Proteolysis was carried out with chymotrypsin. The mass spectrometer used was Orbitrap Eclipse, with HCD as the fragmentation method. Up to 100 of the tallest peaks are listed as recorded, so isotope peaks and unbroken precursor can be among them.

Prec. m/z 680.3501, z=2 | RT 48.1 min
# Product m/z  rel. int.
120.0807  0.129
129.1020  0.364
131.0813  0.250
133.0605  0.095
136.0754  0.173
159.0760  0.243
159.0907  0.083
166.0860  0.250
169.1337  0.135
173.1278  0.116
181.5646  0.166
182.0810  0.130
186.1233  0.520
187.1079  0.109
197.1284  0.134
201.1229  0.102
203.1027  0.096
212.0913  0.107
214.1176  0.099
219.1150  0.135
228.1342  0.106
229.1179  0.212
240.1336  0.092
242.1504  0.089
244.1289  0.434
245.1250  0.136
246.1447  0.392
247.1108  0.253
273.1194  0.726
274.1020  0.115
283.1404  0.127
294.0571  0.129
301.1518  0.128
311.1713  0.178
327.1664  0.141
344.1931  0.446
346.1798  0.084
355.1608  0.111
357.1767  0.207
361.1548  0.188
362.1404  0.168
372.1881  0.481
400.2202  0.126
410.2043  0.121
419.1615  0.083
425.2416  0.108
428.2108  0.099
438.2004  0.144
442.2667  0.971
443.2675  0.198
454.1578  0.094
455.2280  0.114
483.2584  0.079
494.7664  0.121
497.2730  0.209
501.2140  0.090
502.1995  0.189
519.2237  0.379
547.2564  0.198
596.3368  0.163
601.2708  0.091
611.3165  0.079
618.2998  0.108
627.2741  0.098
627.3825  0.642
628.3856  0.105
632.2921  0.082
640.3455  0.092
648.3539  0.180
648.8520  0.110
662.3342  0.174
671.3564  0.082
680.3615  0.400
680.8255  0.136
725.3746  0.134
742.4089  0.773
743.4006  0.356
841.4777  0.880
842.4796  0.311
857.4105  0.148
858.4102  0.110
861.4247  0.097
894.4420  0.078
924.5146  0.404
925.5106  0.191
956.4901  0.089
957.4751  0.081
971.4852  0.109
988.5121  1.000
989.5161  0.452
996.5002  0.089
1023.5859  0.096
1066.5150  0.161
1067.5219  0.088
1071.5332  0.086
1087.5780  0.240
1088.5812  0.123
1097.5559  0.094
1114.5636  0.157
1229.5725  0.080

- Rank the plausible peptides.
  {"SANVM(ox)VDGKPVNL": "confident"}

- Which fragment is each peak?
  131.0813 (a2), 159.0760 (b2), 169.1337 (int. PV-CO), 186.1233 (int. GK), 197.1284 (int. PV), 214.1176 (int. NV), 219.1150 (int. VM(ox)-CO), 228.1342 (y2-H2O), 229.1179 (y2-NH3), 245.1250 (a3), 246.1447 (y2), 247.1108 (int. VM(ox)), 273.1194 (b3), 301.1518 (int. DGK), 311.1713 (int. PVN), 344.1931 (a4), 346.1798 (int. VM(ox)V), 355.1608 (b4-NH3), 361.1548 (int. NVM(ox)), 362.1404 (int. M(ox)VD), 372.1881 (b4), 400.2202 (int. VDGK), 419.1615 (int. M(ox)VDG), 425.2416 (y4-NH3), 442.2667 (y4), 443.2675 (y4 M+1), 455.2280 (b5-CH4SO), 501.2140 (b5-H2O), 502.1995 (b5-NH3), 519.2237 (b5), 601.2708 (b6-NH3), 627.3825 (y6), 628.3856 (y6 M+1), 648.3539 (precursor-CH4SO^2), 648.8520 (precursor-CH4SO^2 M+1), 742.4089 (y7), 841.4777 (y8), 842.4796 (y8 M+1), 924.5146 (y9-CH4SO), 925.5106 (y9-CH4SO M+1), 971.4852 (y9-NH3), 988.5121 (y9), 989.5161 (y9 M+1), 1023.5859 (y10-CH4SO), 1087.5780 (y10), 1088.5812 (y10 M+1), 1114.5636 (b11)

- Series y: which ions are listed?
  y2, y4, y6, y7, y8, y9 and y10.

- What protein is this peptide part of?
  Ras-related C3 botulinum toxin substrate 1 (RAC1, P63000), residues 41 to 53; number of other genes with the same peptide: 1.

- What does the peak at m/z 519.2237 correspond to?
  The ion observed at m/z 519.2237 is b5. It represents the first 5 residues (SANVM), charge 1+.